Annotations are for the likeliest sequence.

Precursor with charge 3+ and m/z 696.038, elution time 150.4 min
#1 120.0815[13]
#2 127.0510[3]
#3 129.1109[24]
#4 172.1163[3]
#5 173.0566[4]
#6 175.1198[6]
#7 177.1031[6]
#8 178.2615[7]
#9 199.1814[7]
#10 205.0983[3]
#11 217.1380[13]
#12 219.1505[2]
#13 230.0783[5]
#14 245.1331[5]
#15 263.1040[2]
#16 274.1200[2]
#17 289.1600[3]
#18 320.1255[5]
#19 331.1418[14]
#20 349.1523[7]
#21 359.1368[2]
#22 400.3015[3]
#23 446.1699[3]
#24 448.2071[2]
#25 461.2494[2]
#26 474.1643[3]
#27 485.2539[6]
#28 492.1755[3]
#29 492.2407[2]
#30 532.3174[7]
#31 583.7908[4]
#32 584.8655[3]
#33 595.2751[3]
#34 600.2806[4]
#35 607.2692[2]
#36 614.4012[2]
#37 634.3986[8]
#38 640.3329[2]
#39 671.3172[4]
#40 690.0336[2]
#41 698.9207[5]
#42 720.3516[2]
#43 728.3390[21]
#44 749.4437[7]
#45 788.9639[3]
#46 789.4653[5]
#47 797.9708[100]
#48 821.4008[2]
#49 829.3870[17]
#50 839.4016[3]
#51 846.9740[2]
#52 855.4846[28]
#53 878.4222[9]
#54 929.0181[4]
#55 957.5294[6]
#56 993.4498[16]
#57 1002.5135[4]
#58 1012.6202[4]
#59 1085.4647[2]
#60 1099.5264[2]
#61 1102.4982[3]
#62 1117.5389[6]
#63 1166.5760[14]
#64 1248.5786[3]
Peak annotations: 175.1198 y1, 614.4012 y6, 1012.6202 y10, 584.8655 y11++, 634.3986 y12++, 698.9207 y13++, 749.4437 y14++, 797.9708 y15++, 855.4846 y16++, 929.0181 y17++, 957.5294 y18++, 173.0566 b2, 230.0783 b3, 492.1755 b5, 788.9639 y15-H2O++, 789.4653 y15-NH3++, 846.9740 y16-NH3++, 359.1368 b4-H2O, 474.1643 b5-H2O, 728.3390 b14-NH3++, 690.0336 parent-H2O+++, 177.1031 internal-GF-CO, 205.0983 internal-GF, 263.1040 internal-FD, 320.1255 internal-DGF, 120.0815 F immonium
Candidate: GDGFDPTEVRPTSLGLVGLR
Match probability: 0.99
Modified residues: none; Theoretical neutral mass: 2085.0855 Da; Taxon: Rhizobium etli; Observed mass: 2085.092 Da; Order not shown by the fragments: G1-D2, P11-L14, G15-L19

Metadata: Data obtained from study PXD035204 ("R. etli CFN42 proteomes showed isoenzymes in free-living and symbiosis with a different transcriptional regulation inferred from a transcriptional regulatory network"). The sample was obtained from Rhizobium etli CFN 42. Conditions of this sample: strain: CFN42; material: bacteroids from root nodules; setting: symbiosis with Phaseolus vulgaris; time: 18 days post-inoculation. The protease here was trypsin. Run on LTQ, fragmented with HCD.